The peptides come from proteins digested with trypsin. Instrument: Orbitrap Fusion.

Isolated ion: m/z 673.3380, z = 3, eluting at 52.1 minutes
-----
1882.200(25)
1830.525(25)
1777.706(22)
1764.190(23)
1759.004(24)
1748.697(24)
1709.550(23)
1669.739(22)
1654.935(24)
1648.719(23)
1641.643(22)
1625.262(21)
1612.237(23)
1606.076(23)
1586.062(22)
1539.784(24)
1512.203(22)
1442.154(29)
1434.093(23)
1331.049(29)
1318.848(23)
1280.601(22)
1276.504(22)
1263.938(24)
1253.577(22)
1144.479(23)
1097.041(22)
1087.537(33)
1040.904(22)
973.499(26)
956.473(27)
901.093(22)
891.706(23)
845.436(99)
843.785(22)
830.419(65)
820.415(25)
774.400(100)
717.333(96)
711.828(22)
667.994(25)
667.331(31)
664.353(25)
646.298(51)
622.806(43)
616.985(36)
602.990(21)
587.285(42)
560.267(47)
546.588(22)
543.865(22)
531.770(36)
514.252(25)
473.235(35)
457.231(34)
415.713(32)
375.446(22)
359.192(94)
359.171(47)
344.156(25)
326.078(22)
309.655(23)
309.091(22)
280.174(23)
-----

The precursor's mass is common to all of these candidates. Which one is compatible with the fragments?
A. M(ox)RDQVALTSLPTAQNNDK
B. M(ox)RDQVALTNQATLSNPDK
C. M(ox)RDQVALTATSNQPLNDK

Choice B (M(ox)RDQVALTNQATLSNPDK).

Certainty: near certain, 99%
Fragment ions: y3 +PDK = 359.192, y4 +N = 473.235, y5 +S = 560.267, y7 +TL = 774.400, y8 +A = 845.436, y9 +Q = 973.499, y10 +N = 1087.537, b5 = 646.298, b6 +A = 717.333, b6++ = 359.171, b7 +L = 830.419, b7++ = 415.713, b10++ +TNQ = 587.285, b11++ +A = 622.806, y9-NH3 = 956.473, b8-H2O++ = 457.231, b9-H2O++ = 514.252, precursor-H2O+++ = 667.331, TNQ internal = 344.156